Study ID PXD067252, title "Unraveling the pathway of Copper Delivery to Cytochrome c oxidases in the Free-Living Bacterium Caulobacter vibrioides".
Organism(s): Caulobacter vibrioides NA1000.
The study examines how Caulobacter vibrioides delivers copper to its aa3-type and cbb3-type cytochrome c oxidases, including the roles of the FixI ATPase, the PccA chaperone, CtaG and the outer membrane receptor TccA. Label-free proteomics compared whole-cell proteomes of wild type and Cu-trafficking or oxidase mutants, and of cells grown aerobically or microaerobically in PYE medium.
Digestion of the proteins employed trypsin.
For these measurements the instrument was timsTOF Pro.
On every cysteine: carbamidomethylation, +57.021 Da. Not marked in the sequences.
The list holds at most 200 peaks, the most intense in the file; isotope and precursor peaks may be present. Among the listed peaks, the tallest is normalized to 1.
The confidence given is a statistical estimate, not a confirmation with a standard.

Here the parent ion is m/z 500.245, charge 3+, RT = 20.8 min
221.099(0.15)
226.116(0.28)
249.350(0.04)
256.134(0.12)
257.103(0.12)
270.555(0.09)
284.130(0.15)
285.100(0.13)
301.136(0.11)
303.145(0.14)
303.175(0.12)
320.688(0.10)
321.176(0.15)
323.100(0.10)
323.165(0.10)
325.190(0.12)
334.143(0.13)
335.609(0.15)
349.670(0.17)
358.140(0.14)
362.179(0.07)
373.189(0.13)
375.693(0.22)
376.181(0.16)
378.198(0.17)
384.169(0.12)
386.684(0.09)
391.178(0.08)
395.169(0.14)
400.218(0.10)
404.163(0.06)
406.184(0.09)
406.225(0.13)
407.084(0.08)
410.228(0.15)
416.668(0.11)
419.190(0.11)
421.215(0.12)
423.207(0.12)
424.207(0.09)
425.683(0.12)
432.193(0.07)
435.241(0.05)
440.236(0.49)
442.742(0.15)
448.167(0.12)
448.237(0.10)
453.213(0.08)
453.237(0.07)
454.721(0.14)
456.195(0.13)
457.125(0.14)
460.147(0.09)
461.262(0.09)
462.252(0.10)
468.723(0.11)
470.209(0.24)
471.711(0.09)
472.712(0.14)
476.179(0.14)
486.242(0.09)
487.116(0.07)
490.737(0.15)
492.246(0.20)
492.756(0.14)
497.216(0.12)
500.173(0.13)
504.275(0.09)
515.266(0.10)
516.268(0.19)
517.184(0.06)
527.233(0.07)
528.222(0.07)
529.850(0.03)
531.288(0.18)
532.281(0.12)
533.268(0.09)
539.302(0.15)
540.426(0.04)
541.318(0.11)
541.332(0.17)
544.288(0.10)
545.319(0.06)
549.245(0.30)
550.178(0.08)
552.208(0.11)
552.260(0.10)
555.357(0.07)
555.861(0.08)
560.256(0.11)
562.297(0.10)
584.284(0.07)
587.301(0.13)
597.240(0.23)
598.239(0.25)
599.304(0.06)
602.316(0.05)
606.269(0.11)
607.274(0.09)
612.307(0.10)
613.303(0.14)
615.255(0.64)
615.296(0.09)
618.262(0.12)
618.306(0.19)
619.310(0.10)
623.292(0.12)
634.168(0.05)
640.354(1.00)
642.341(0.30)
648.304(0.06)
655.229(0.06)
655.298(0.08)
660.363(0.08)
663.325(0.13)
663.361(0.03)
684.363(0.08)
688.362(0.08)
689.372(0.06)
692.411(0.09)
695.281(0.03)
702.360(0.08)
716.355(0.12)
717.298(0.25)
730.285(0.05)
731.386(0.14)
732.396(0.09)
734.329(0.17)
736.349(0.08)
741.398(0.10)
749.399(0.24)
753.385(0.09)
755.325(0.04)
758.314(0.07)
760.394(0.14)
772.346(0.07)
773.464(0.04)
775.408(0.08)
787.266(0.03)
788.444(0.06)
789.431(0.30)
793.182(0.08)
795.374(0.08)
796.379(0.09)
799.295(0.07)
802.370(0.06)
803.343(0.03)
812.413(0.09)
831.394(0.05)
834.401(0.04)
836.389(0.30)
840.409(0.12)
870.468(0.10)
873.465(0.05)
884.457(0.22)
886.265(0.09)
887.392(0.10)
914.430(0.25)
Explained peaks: 440.236 -> y4, 539.302 -> y5, 640.354 -> y6, 884.457 -> y8, 442.742 -> y8^2, 285.100 -> b2, 384.169 -> b3, 528.222 -> b5, 615.255 -> b6, 423.207 -> y4-NH3, 599.304 -> y12-NH3^2, 597.240 -> b6-H2O, 648.304 -> b7-CH4SO, 795.374 -> b8-CH4SO, 471.711 -> b9-H2O^2, 257.103 -> a2
ID: M(ox)HVSGSPFTVAHGR
Conf.: probable, 90%
Modified residues: oxidation on M1
Bond coverage: 7 of 13
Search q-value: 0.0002
Observed mass: 1497.713 Da
Residues the ladder does not order: M1-H2, S4-G5, P7-F8, A11-R14